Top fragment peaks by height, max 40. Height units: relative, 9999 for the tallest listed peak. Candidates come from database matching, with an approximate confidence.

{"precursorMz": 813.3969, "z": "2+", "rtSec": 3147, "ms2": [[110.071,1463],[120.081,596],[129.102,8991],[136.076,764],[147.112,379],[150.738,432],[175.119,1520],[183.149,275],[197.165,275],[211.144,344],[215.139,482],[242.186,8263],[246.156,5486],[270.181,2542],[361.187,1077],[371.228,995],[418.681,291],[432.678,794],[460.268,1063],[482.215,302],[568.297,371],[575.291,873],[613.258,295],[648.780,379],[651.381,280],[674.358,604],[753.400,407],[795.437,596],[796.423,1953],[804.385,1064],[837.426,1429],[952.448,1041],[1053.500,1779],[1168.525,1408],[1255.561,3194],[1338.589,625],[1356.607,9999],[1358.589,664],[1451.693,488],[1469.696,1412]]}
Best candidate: [+57.0215]-VLTSDTDYVDVWR (80%)
Precursor neutral mass: 1624.779 Da
Annotated peaks: 1356.607 = y11; 129.102 = a1; 242.186 = a2; 1255.561 = y10; 270.181 = b2; 1053.500 = y8; 175.119 = y1; 837.426 = y6; 1469.696 = y12; 1168.525 = y9; 804.385 = prec-H2O++; 460.268 = y3; 952.448 = y7; 371.228 = b3; 575.291 = y4; 136.076 = imm(Y); 1338.589 = y11-H2O; 674.358 = y5; 215.139 = LT internal

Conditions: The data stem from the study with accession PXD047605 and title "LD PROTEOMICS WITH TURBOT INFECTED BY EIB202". The origin of the sample is Scophthalmus maximus. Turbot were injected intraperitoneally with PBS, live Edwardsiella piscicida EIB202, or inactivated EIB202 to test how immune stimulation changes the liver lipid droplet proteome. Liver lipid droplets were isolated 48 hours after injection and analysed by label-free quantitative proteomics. Proteolysis: trypsin. Recorded with HCD fragmentation (instrument: Q Exactive HF).